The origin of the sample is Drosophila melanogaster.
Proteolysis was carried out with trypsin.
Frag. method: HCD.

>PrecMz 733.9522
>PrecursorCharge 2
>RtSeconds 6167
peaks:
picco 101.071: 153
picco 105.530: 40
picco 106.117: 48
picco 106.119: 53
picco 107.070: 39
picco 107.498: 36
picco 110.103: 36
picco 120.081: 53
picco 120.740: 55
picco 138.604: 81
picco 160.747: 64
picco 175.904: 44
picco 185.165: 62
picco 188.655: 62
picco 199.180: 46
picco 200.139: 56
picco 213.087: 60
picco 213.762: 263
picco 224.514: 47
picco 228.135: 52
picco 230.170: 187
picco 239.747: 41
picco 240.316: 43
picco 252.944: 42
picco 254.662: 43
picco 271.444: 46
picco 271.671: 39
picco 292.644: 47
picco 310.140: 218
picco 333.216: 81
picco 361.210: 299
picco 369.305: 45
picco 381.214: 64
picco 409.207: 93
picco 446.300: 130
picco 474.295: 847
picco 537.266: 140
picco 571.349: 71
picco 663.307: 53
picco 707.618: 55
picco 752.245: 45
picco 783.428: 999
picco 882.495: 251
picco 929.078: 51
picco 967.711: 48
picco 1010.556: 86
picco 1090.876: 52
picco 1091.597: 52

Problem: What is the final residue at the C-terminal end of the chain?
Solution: Leucine or isoleucine, symbol L/I.

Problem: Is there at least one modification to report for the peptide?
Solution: Yes. Modification list: a TMT 6/10/11-plex tag on the N-terminus.

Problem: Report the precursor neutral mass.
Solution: In daltons, 1465.890, from (m/z − 1.00728) × 2.

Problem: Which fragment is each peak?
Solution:
mz,ion
361.210,b1 +[TMT6plex]-M
474.295,b2 +L
571.349,b3 +P
783.428,b5 +PD
882.495,b6 +V
1010.556,b7 +Q
333.216,a1
446.300,a2
200.139,internal VQ-28
213.087,internal PD
228.135,internal VQ
310.140,internal PPD
409.207,internal PPDV
537.266,internal PPDVQ
101.071,immonium Q
230.170,whole tag

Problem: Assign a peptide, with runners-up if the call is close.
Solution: [TMT6plex]-MLPPDVQVILL
Probability correct: 0.90